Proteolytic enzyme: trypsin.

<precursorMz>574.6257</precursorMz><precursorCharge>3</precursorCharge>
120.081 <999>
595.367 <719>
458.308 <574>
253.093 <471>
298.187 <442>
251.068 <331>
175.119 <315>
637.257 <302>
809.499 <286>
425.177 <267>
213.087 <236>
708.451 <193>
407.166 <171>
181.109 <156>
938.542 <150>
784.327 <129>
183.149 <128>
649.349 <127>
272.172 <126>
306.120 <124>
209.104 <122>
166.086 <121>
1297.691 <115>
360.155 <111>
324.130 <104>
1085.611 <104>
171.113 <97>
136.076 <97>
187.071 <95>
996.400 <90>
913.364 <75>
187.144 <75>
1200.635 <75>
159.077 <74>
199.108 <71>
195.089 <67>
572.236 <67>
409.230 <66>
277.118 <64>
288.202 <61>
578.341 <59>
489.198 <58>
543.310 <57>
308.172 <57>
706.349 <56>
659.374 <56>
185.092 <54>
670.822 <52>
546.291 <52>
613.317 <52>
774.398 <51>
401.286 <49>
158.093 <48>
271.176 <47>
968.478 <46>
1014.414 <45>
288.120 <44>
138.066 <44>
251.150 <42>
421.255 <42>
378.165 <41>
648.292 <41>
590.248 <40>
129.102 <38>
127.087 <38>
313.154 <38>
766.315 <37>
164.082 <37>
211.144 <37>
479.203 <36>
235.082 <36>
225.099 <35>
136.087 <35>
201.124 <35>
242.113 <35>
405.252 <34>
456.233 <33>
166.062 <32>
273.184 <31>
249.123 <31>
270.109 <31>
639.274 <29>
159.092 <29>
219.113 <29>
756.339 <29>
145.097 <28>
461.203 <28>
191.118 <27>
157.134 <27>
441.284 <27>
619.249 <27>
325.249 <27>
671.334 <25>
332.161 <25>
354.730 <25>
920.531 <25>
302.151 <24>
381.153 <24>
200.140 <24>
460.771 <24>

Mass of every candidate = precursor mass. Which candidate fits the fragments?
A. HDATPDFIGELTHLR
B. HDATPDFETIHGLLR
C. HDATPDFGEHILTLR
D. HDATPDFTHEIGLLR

HDATPDFETIHGLLR (B).

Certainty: very high
Ions assigned:
| m/z | ion |
|---|---|
| 120.081 | Imm-F |
| 158.093 | y1-NH3 |
| 159.077 | internal DA-CO |
| 171.113 | internal GL |
| 175.119 | y1 |
| 185.092 | internal PD-CO |
| 187.071 | internal DA |
| 195.089 | internal HG |
| 199.108 | internal TP |
| 213.087 | internal PD |
| 225.099 | a2 |
| 235.082 | b2-H2O |
| 249.123 | internal FE-CO |
| 251.150 | internal IH |
| 253.093 | b2 |
| 270.109 | internal DAT-H2O |
| 271.176 | y2-NH3 |
| 277.118 | internal FE |
| 288.120 | internal DAT |
| 288.202 | y2 |
| 298.187 | y5++ |
| 306.120 | b3-H2O |
| 308.172 | internal IHG |
| 324.130 | b3 |
| 354.730 | y6++ |
| 360.155 | internal PDF |
| 378.165 | internal FET |
| 401.286 | y3 |
| 405.252 | y7++ |
| 407.166 | b4-H2O |
| 421.255 | internal IHGL |
| 425.177 | b4 |
| 441.284 | y4-NH3 |
| 458.308 | y4 |
| 460.771 | y8-H2O++ |
| 461.203 | internal TPDF |
| 489.198 | internal PDFE |
| 543.310 | y9++ |
| 578.341 | y5-NH3 |
| 590.248 | internal PDFET |
| 595.367 | y5 |
| 619.249 | b6-H2O |
| 637.257 | b6 |
| 649.349 | y11++ |
| 708.451 | y6 |
| 766.315 | b7-H2O |
| 784.327 | b7 |
| 809.499 | y7 |
| 913.364 | b8 |
| 920.531 | y8-H2O |
| 938.542 | y8 |
| 996.400 | b9-H2O |
| 1014.414 | b9 |
| 1085.611 | y9 |
| 1200.635 | y10 |
| 1297.691 | y11 |